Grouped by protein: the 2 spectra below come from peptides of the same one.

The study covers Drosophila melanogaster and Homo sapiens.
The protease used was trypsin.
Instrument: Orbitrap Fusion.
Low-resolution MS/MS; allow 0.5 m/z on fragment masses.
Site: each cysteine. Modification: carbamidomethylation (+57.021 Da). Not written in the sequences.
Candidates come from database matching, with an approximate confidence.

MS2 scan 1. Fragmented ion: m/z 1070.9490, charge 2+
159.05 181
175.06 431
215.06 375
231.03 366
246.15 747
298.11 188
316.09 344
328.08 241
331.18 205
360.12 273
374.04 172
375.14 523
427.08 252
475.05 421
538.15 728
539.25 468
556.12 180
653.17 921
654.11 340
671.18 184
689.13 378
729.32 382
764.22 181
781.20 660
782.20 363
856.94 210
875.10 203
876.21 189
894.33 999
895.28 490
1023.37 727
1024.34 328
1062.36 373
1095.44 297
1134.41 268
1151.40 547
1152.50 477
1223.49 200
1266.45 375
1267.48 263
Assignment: VDTEEDWDQELQDYEAR
Estimated confidence: very strong, 99%
Peak labels:
imm W 159.05
y1 175.06
b2 215.06
y2 246.15
b3-H2O 298.11
b3 316.09
y3 375.14
b4-H2O 427.08
y4 538.15
b5-H2O 556.12
y5 653.17
y5 M+1 654.11
b6-H2O 671.18
b6 689.13
y6-NH3 764.22
y6 781.20
y6 M+1 782.20
b7 875.10
y7 894.33
y7 M+1 895.28
y8 1023.37
y8 M+1 1024.34
y9-NH3 1134.41
y9 1151.40
y9 M+1 1152.50
y10 1266.45
y10 M+1 1267.48

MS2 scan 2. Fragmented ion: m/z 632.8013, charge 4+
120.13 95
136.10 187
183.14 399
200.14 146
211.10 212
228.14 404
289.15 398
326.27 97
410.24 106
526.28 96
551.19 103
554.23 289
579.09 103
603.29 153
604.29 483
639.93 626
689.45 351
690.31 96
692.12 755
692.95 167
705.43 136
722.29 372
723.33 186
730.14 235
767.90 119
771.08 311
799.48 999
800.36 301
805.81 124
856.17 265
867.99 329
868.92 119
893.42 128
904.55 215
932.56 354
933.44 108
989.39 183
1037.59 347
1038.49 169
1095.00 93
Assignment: LNLNPIEHGMPRPDFMDFDNR
Estimated confidence: very strong, 99%
Peak labels:
imm F 120.13
a2 200.14
b2-NH3 211.10
b2 228.14
y2 289.15
y4 551.19
y14 3+ or y9 2+ 579.09
y17 3+ 692.12
y11 2+ 705.43
y18 3+ 730.14
y19 3+ 767.90
y12 2+ 771.08
y13 2+ 799.48
y20 3+ 805.81
y14 2+ 867.99
y15 2+ 932.56
b17 2+ or y16 2+ 989.39
y17 2+ 1037.59

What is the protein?
Insulator su(Hw) mRNA adaptor, isoform B (Isha, A8DYK5, Drosophila melanogaster).

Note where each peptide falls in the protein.
LNLNPIEHGMPRPDFMDFDNR (883-903), VDTEEDWDQELQDYEAR (1160-1176).

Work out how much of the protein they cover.
3% of the sequence (38 out of 1306 residues).